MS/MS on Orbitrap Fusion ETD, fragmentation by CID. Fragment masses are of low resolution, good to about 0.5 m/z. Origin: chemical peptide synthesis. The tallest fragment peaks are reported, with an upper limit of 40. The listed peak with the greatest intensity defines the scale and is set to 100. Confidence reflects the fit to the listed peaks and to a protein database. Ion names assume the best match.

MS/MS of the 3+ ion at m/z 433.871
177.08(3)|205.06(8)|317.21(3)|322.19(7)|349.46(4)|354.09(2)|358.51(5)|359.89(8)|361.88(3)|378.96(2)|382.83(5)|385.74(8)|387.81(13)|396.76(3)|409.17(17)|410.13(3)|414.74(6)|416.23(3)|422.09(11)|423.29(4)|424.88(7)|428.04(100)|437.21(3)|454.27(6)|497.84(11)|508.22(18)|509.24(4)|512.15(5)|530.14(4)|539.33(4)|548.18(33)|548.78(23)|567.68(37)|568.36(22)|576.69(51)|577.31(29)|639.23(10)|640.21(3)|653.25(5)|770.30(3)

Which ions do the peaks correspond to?
m/z 322.19: y2 +FR
m/z 409.17: y3 +S
m/z 508.22: y4 +V
m/z 639.23: y5 +M
m/z 770.30: y6 +M
m/z 385.74: y6^2
m/z 454.27: y7^2 +H
m/z 497.84: y8^2 +S
m/z 548.18: y9^2 +T
m/z 576.69: y10^2 +G
m/z 205.06: b2 +FG
m/z 530.14: b5 +TSH
m/z 396.76: b7^2 +MM
m/z 567.68: y10-H2O^2
m/z 512.15: b5-H2O
m/z 387.81: b7-H2O^2
m/z 177.08: a2
m/z 428.04: prec-H2O^3
m/z 410.13: y3 iso1
m/z 509.24: y4 iso1
m/z 640.21: y5 iso1

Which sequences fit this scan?
1. FGTSHMMVSFR | 99%